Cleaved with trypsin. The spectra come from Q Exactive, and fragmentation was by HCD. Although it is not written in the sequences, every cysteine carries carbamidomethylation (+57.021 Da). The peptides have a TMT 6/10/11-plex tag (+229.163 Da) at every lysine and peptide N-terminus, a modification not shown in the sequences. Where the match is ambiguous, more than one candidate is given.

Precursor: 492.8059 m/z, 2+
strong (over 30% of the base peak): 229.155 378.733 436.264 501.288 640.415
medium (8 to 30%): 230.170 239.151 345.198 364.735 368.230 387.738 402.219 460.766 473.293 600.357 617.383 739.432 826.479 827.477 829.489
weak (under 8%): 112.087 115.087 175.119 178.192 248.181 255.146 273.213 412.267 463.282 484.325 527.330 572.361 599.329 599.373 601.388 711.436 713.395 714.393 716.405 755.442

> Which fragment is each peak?
ion	m/z
y2	229.155
y4	484.325
y6	640.415
b1	345.198
b2	402.219
b3	501.288
b4	600.357
b5^2	378.733
y3-NH3	368.230
b5-NH3	739.432
a3	473.293
a4	572.361
int(GVVR)	412.267
Imm-R-NH3	112.087
tag ion	230.170

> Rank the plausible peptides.
1. DGVVRPL (95%)